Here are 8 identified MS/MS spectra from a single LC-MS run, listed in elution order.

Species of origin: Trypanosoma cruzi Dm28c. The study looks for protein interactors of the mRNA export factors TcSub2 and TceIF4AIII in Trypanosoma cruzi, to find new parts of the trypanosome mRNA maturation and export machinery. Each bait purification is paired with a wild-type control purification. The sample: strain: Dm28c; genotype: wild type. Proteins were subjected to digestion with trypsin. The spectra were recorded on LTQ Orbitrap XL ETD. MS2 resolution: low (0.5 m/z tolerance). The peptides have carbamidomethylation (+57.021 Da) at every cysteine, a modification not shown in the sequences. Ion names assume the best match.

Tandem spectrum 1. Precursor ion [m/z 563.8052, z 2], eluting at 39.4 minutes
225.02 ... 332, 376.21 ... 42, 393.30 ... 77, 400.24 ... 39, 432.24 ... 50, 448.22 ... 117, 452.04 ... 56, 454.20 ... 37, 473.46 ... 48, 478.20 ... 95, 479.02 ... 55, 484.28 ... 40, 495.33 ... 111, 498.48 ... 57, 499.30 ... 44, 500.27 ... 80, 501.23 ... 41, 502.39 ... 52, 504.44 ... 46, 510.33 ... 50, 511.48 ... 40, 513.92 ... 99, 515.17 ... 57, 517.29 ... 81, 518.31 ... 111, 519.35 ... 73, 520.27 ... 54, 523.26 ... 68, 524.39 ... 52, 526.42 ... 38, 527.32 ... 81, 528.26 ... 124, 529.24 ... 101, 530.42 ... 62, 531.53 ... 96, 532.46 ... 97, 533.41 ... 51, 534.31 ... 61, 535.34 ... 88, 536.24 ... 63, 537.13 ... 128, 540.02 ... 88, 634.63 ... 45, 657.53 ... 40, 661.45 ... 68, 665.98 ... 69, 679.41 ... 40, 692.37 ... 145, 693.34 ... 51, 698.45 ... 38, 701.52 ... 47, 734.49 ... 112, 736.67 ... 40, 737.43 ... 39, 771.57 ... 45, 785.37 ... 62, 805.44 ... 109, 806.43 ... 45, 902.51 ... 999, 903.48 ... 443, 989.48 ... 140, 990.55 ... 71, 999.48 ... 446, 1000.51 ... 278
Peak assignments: 225.02 [b2], 448.22 [y4], 495.33 [y9(2+)], 679.41 [b6], 692.37 [y6], 693.34 [y6 M+1], 805.44 [y7], 806.43 [y7 M+1], 902.51 [y8], 903.48 [y8 M+1], 989.48 [y9], 990.55 [y9 M+1]
Putative peptide: HSPLMISVSR
ID confidence: secure
Also possible: none in contention

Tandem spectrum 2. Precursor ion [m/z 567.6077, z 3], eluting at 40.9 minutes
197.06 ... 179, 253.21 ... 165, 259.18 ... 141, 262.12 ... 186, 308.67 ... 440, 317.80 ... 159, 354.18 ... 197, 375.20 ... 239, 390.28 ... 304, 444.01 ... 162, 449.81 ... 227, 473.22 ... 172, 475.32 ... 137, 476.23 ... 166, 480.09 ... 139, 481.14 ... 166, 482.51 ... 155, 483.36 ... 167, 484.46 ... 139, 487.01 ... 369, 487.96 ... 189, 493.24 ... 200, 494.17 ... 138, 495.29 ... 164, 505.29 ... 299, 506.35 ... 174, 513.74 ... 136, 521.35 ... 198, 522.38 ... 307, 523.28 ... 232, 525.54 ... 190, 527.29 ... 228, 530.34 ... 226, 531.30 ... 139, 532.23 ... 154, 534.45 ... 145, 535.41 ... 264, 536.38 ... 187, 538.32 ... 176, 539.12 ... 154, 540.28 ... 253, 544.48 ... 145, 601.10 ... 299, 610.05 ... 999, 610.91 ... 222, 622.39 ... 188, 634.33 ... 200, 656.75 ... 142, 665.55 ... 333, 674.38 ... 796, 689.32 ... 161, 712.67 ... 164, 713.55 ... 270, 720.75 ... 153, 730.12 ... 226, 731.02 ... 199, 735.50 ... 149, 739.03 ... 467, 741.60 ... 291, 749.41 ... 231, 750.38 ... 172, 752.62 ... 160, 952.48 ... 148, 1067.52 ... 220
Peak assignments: 197.06 [a2], 253.21 [y4(2+)], 262.12 [y2], 354.18 [b3], 375.20 [y6(2+)], 390.28 [y3], 475.32 [y8(2+)], 505.29 [y4], 534.45 [b9(2+)], 610.05 [y10(2+)], 634.33 [y5], 665.55 [y11-H2O(2+)], 674.38 [y11(2+)], 739.03 [y12(2+)], 749.41 [y6], 952.48 [b8], 1067.52 [b9]
Putative peptide: [Gln->pyro-Glu]-QLEELRAEDEDKSR
ID confidence: secure
Also possible: none in contention

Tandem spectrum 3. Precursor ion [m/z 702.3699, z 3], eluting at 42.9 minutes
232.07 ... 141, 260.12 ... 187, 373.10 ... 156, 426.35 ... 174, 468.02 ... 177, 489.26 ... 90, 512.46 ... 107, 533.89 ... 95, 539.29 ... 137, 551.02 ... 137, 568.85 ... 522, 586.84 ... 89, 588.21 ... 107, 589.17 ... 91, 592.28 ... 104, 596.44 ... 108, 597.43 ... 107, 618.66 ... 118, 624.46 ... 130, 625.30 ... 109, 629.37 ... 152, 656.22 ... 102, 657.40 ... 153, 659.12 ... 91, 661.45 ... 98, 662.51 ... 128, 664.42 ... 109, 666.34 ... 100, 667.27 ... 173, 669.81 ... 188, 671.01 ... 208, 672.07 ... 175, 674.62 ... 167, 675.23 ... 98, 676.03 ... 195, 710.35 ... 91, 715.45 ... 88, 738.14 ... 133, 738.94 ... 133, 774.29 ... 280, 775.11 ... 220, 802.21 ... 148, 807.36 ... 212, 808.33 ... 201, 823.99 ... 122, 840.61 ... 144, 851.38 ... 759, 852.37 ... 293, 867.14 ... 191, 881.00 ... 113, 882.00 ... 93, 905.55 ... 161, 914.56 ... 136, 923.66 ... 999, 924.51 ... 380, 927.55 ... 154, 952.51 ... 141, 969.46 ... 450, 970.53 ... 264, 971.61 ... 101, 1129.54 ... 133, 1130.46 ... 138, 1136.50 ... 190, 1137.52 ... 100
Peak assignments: 232.07 [a2], 260.12 [y2], 373.10 [b3], 426.35 [y7(2+)], 533.89 [b9(2+)], 568.85 [y10(2+)], 625.30 [y5], 851.38 [y7], 852.37 [y7 M+1], 867.14 [y15(2+)], 914.56 [b16-H2O(2+) or y16-H2O(2+)], 923.66 [y16(2+) or b16(2+)], 952.51 [y8], 969.46 [b8], 970.53 [b8 M+1], 1136.50 [y10], 1137.52 [y10 M+1]
Putative peptide: CVLEKPIEPSTPEIHDLK
ID confidence: secure
Also possible: none in contention

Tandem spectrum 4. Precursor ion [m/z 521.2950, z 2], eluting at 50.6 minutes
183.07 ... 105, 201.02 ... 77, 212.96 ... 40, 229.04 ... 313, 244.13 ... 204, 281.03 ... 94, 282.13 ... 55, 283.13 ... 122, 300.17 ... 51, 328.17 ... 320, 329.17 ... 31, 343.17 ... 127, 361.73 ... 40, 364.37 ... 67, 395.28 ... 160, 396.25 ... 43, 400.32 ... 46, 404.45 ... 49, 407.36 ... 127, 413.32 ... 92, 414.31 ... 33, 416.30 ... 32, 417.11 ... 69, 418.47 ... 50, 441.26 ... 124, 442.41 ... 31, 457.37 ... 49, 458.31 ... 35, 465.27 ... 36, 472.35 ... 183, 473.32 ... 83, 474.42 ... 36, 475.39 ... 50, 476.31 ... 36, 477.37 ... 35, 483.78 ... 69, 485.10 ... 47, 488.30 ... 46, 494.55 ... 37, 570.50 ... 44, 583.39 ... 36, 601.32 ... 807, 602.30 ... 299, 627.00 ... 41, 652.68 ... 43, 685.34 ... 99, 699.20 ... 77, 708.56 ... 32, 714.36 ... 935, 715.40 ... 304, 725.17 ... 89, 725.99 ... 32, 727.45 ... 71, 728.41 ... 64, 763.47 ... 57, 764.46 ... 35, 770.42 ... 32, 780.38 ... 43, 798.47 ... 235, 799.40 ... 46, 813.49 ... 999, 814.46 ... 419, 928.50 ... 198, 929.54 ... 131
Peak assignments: 201.02 [a2], 229.04 [b2], 244.13 [y2], 300.17 [a3], 328.17 [b3], 343.17 [y3], 407.36 [y7(2+)], 441.26 [b4], 442.41 [b4 M+1], 472.35 [y4], 583.39 [y5-H2O], 601.32 [y5], 602.30 [y5 M+1], 714.36 [y6], 715.40 [y6 M+1], 770.42 [a7], 780.38 [b7-H2O], 798.47 [b7], 799.40 [b7 M+1], 813.49 [y7], 814.46 [y7 M+1], 928.50 [y8], 929.54 [y8 M+1]
Putative peptide: IDVLEEVPK
ID confidence: secure
Also possible: none in contention

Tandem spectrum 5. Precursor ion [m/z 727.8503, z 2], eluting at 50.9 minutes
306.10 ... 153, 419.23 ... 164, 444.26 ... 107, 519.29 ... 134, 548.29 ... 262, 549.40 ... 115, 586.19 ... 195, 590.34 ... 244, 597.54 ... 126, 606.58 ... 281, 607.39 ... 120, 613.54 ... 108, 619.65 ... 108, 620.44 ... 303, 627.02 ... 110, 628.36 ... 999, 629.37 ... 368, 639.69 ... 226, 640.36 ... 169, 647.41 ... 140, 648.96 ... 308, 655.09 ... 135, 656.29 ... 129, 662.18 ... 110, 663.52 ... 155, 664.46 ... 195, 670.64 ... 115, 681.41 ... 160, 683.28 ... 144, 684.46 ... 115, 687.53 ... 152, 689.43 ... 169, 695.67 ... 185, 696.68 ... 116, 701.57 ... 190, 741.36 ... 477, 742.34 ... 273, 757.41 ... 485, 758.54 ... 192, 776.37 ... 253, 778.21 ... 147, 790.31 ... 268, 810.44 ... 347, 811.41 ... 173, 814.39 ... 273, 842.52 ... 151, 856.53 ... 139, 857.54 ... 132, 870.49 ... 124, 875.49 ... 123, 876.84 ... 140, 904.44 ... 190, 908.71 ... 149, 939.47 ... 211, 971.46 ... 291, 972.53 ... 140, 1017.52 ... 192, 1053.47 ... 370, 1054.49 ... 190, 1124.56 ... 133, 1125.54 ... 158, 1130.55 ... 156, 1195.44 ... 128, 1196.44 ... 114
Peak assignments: 306.10 [y2], 419.23 [y3], 548.29 [y4], 549.40 [y4 M+1], 628.36 [b7-NH3], 629.37 [b7-NH3 M+1], 648.96 [y11(2+)], 810.44 [y6], 811.41 [y6 M+1], 939.47 [y7], 1053.47 [y8], 1054.49 [y8 M+1], 1124.56 [y9], 1195.44 [y10], 1196.44 [y10 M+1]
Putative peptide: SATAANEVYEIMR
ID confidence: probable
Also possible: none in contention

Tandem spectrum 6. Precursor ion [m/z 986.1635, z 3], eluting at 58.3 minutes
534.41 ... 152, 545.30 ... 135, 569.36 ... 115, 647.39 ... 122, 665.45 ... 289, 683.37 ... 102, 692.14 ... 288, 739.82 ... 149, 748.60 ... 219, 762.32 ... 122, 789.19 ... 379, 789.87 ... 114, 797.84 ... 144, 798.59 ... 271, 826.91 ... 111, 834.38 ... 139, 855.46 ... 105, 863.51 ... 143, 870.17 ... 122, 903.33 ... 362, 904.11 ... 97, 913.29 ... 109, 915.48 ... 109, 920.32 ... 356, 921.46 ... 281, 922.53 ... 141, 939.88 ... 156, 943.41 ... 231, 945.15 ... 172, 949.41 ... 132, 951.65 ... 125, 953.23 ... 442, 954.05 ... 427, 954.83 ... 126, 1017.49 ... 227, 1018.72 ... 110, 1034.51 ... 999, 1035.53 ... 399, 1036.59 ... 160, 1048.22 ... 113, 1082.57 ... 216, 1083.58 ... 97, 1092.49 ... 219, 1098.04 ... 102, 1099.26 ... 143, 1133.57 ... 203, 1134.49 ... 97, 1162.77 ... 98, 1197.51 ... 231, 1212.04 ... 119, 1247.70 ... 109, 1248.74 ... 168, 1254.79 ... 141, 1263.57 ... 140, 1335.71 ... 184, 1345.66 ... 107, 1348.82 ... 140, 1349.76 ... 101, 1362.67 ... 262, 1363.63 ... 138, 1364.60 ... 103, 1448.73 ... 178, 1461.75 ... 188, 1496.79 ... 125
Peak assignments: 534.41 [y5], 569.36 [b5], 647.39 [y6], 692.14 [b12(2+)], 748.60 [b13(2+)], 762.32 [y7], 789.19 [b14-H2O(2+)], 797.84 [b14(2+)], 855.46 [b15(2+)], 863.51 [y8], 920.32 [y9], 953.23 [b17-H2O(2+)], 1017.49 [y10-NH3], 1034.51 [y10], 1035.53 [y10 M+1], 1082.57 [b10], 1083.58 [b10 M+1], 1098.04 [b20(2+)], 1133.57 [y11], 1134.49 [y11 M+1], 1212.04 [b22(2+)], 1247.70 [y12], 1345.66 [y13-NH3], 1348.82 [b25(2+)], 1362.67 [y13], 1363.63 [y13 M+1], 1461.75 [y14]
Putative peptide: SLRPDTNGQINWLVDNVNGTDLTTANK
ID confidence: secure
Also possible: none in contention

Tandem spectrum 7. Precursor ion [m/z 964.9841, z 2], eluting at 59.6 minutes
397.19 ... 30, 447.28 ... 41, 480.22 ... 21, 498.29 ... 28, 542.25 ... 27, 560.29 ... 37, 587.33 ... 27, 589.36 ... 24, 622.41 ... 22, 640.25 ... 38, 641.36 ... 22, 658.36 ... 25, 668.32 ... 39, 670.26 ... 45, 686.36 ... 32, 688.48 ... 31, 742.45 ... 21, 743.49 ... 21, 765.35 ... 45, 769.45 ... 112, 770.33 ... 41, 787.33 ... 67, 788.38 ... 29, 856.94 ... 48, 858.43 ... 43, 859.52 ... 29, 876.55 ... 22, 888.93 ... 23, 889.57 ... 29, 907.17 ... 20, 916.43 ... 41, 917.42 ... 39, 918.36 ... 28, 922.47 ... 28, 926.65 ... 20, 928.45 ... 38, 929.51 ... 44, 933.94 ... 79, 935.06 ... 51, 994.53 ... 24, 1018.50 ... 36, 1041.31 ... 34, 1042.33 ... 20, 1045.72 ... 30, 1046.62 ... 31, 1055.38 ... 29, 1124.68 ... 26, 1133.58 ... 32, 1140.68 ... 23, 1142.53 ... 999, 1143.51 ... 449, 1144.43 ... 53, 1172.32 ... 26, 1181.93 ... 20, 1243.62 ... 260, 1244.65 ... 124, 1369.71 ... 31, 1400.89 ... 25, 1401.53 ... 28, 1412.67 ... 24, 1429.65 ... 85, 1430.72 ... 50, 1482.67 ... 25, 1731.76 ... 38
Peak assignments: 447.28 [y5], 542.25 [y6-H2O], 560.29 [y6], 622.41 [y12(2+)], 658.36 [a6], 668.32 [b6-H2O], 686.36 [b6], 769.45 [b7-H2O], 787.33 [b7], 788.38 [b7 M+1], 916.43 [y9], 1142.53 [y11], 1143.51 [y11 M+1], 1243.62 [y12], 1244.65 [y12 M+1], 1369.71 [b12], 1412.67 [y13-NH3], 1429.65 [y13], 1430.72 [y13 M+1], 1482.67 [b13]
Putative peptide: VVGDEWTPENEILTAAGK
ID confidence: probable
Also possible: none in contention

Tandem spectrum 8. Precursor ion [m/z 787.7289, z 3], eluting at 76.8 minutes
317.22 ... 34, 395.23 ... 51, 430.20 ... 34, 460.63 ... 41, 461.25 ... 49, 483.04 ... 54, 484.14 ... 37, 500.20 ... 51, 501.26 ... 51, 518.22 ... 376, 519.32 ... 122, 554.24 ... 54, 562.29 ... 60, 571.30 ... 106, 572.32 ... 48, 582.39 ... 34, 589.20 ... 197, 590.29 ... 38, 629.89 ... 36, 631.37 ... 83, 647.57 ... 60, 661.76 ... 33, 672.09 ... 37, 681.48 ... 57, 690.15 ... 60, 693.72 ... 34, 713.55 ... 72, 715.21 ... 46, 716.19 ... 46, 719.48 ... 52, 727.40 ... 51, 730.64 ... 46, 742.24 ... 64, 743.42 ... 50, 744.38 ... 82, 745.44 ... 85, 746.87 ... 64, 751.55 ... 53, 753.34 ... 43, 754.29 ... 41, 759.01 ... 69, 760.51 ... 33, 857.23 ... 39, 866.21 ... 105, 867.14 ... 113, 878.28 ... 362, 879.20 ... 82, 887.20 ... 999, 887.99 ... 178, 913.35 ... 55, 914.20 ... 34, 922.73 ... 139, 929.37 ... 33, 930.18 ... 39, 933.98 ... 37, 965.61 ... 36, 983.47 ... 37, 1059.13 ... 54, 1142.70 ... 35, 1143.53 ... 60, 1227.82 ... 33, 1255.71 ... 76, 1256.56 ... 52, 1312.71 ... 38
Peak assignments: 461.25 [y4], 500.20 [y5-H2O], 501.26 [y5-NH3], 518.22 [y5], 519.32 [y5 M+1], 571.30 [b6-H2O], 572.32 [b6-H2O M+1], 589.20 [b6], 590.29 [b6 M+1], 631.37 [y6], 727.40 [y7-NH3], 744.38 [y7], 866.21 [b17(2+)], 887.20 [y17(2+)], 922.73 [b18(2+)], 983.47 [b10]
Putative peptide: GDEASEPPSLPFGFSVLLGNTAR
ID confidence: probable
Also possible: none in contention